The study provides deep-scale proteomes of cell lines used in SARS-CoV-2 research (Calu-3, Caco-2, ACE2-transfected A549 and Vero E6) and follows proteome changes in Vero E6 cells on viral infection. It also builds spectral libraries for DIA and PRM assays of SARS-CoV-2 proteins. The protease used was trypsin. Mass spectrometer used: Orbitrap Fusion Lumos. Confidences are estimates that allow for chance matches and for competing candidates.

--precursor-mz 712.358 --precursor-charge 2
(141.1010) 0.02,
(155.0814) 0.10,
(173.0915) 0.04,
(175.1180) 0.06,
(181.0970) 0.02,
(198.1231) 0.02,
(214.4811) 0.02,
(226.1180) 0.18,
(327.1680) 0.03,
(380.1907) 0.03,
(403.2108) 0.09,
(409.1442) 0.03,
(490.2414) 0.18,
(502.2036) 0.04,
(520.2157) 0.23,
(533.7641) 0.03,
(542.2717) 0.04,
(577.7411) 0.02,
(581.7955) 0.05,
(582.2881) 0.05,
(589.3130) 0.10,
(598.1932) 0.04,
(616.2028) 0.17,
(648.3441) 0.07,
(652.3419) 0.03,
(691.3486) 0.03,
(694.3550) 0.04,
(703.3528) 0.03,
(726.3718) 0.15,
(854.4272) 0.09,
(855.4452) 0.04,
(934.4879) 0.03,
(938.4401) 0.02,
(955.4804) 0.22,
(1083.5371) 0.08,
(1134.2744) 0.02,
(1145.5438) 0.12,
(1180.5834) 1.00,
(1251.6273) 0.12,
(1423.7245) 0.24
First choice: ATAPQTQHVSPMR (very high, 99%)
Mods: none
Monoisotopic mass: 1422.7038 Da
Share of listed intensity explained: 69%
Bonds covered: 10 of 12
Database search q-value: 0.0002
Fragment assignments:
1180.5834 → y10
955.4804 → y8
226.1180 → b3-H2O
490.2414 → y4
726.3718 → y6
1251.6273 → y11
589.3130 → y5
155.0814 → b2-H2O
854.4272 → y7
403.2108 → y3
1083.5371 → y9
175.1180 → y1
582.2881 → y10-NH3++
581.7955 → y10-H2O++
542.2717 → y9++
173.0915 → b2
934.4879 → b9
703.3528 → precursor-H2O++
691.3486 → internal PQTQHV
327.1680 → internal PQT
533.7641 → y9-NH3++
938.4401 → y8-NH3